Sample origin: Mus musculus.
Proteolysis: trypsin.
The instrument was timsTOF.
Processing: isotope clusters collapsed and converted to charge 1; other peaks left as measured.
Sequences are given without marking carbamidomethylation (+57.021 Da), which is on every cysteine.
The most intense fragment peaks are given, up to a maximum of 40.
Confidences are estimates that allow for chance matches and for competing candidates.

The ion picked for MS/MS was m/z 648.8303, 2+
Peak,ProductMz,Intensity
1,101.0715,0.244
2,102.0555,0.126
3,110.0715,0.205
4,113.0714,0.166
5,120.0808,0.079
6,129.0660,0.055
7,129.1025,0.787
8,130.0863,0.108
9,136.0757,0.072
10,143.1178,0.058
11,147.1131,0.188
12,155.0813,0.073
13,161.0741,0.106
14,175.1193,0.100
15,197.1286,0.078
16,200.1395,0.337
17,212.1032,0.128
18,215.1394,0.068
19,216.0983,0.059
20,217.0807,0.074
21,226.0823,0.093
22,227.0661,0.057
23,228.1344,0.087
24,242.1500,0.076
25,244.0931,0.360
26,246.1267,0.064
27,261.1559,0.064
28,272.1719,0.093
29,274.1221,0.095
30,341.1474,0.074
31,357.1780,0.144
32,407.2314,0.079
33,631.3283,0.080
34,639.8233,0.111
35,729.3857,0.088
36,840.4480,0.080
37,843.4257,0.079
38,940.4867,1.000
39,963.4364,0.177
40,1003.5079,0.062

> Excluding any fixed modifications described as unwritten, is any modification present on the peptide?
No reportable modification.

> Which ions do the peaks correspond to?
101.0715 [a1]; 102.0555 [imm. E]; 175.1193 [y1]; 216.0983 [a2]; 226.0823 [b2-H2O]; 227.0661 [b2-NH3]; 244.0931 [b2]; 272.1719 [y2]; 357.1780 [b3]; 639.8233 [parent-H2O²⁺]; 729.3857 [y6]; 843.4257 [y7]; 940.4867 [y8]

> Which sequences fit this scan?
{"QDLPNAEEKPR": "99%"}

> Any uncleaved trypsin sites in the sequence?
No missed sites.